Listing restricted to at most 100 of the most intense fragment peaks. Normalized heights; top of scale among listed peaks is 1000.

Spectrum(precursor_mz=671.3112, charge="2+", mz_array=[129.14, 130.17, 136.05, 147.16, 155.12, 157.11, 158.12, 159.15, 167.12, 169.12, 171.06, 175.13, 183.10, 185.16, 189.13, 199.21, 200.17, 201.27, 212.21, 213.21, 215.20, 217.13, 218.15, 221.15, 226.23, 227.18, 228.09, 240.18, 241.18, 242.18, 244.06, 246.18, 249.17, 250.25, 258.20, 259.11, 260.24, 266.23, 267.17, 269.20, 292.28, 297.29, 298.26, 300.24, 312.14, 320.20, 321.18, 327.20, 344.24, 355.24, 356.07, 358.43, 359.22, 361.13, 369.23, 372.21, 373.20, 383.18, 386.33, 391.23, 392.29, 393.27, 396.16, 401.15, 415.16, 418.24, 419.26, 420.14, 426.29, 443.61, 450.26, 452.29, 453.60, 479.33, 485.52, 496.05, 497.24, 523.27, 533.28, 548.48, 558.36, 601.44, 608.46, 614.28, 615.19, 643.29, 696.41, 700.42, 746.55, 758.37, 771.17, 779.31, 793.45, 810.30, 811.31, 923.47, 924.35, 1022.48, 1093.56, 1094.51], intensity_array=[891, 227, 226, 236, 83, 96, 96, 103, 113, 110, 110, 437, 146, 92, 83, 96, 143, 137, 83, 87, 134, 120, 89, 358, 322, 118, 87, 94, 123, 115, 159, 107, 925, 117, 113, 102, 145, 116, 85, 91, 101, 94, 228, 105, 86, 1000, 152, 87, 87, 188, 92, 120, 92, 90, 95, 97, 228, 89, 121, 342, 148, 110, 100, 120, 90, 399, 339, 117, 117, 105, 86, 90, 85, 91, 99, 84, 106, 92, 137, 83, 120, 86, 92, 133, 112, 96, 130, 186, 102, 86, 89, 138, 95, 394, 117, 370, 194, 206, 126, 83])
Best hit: [Gln->pyro-Glu]-QHAVINYDQDR [99%]
Calculated monoisotopic mass: 1340.6109 Da
Explained intensity: 36%
Bonds covered: 8 of 10
Neutral mass: 1340.608 Da
Residues the ladder does not order: Q1-H2, Q9-D10
What each peak is:
136.05 Imm-Y
157.11 y1-H2O
158.12 y1-NH3
175.13 y1
221.15 a2
249.17 b2
320.20 b3
391.23 a4
401.15 b4-H2O or y3-NH3
418.24 y3
533.28 y4
696.41 y5
810.30 y6
811.31 y6 isotope
923.47 y7
924.35 y7 isotope
1022.48 y8
1093.56 y9
1094.51 y9 isotope

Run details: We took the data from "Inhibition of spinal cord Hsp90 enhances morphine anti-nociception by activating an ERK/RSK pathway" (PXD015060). The sample originates from Mus musculus. Sample conditions: material: spinal cord lysate; extract: SDS-PAGE gel slice, in-gel trypsin digest. The experiment used Orbitrap Fusion Lumos as its mass spectrometer. Low-resolution MS/MS; allow 0.5 m/z on fragment masses.